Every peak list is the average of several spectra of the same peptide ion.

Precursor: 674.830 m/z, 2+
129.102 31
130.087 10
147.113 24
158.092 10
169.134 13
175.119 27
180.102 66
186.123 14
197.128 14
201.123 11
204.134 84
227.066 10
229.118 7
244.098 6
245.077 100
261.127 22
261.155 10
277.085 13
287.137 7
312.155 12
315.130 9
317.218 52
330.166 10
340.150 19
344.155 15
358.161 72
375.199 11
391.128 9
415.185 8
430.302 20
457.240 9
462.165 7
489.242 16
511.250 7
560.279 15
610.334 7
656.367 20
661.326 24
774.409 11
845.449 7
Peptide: IM(ox)ENALTANNNK
Probability: 99%
Lower-ranked matches: none close
Monoisotopic mass: 1347.6453 Da
Matched intensity: 28%
Backbone bonds with an ion: 9 of 11
Taxon: Escherichia coli
Order not shown by the fragments: I1-M2, E3-N4
Explained peaks: 129.102 is y1-H2O, 147.113 is y1, 661.326 is y6, 261.127 is b2, 489.242 is y4, 560.279 is y5, 197.128 is b2-CH4SO, 774.409 is y7, 375.199 is y3, 261.155 is y2, 130.087 is y1-NH3, 315.130 is int ENA, 391.128 is int M(ox)EN, 511.250 is b5-CH4SO, 462.165 is int M(ox)ENA, 845.449 is y8, 287.137 is int TAN

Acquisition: The sample originates from Escherichia coli. Fragmented by HCD.